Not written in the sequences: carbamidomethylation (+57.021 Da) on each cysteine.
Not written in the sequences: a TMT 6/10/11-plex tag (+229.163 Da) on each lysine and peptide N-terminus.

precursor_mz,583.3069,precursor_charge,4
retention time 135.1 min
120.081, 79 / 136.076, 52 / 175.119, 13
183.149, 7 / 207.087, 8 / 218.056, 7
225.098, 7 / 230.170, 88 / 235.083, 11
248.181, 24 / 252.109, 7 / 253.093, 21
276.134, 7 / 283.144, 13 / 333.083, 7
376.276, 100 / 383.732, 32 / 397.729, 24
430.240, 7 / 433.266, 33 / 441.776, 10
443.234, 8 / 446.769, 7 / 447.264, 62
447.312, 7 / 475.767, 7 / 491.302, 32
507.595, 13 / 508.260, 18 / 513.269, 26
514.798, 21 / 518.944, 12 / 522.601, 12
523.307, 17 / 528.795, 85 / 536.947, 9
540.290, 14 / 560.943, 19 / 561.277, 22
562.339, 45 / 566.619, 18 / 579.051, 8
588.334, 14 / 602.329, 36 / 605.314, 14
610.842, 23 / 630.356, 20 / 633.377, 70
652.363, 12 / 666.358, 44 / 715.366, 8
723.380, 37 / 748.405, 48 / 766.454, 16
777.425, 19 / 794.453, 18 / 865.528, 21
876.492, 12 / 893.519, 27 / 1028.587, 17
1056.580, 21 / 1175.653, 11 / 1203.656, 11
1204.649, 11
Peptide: RGFGFVYFQNHDAADK - firm
Modifications: only the fixed ones | Molecular formula: C102[13C]8H158N26[15N]2O28 | Theoretical neutral mass: 2329.2009 Da | Bond coverage: 11 of 15 | Measured neutral mass: 2329.198 Da
What each peak is:
120.081, 79 imm F / 136.076, 52 imm Y / 175.119, 13 unassigned
183.149, 7 unassigned / 207.087, 8 unassigned / 218.056, 7 unassigned
225.098, 7 int. HD-CO / 230.170, 88 tag ion / 235.083, 11 unassigned
248.181, 24 unassigned / 252.109, 7 int. NH / 253.093, 21 int. HD
276.134, 7 int. FQ / 283.144, 13 unassigned / 333.083, 7 unassigned
376.276, 100 y1 / 383.732, 32 unassigned / 397.729, 24 b5++
430.240, 7 unassigned / 433.266, 33 unassigned / 441.776, 10 unassigned
443.234, 8 y6++ / 446.769, 7 unassigned / 447.264, 62 b6++
447.312, 7 unassigned / 475.767, 7 unassigned / 491.302, 32 y2
507.595, 13 unassigned / 508.260, 18 unassigned / 513.269, 26 unassigned
514.798, 21 unassigned / 518.944, 12 unassigned / 522.601, 12 unassigned
523.307, 17 unassigned / 528.795, 85 b7++ / 536.947, 9 unassigned
540.290, 14 unassigned / 560.943, 19 unassigned / 561.277, 22 unassigned
562.339, 45 y3 / 566.619, 18 b12+++ / 579.051, 8 precursor-NH3++++
588.334, 14 unassigned / 602.329, 36 b8++ / 605.314, 14 unassigned
610.842, 23 unassigned / 630.356, 20 b4-NH3 / 633.377, 70 y4
652.363, 12 unassigned / 666.358, 44 b9++ / 715.366, 8 unassigned
723.380, 37 b10++ / 748.405, 48 y5 / 766.454, 16 a5
777.425, 19 b5-NH3 / 794.453, 18 b5 / 865.528, 21 a6
876.492, 12 b6-NH3 / 893.519, 27 b6 / 1028.587, 17 a7
1056.580, 21 b7 / 1175.653, 11 a8 / 1203.656, 11 b8
1204.649, 11 unassigned

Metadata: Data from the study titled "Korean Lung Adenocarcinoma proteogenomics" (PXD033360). Species sampled: Homo sapiens. Recorded for this sample: material: lung tissue; clinical group: never-smoker lung adenocarcinoma without EGFR or ALK alteration; extract: tryptic peptides, high-pH reversed-phase fraction, global proteome; fraction: 16. Enzymatic digestion was performed using trypsin. How were the spectra acquired? On Q Exactive, using HCD.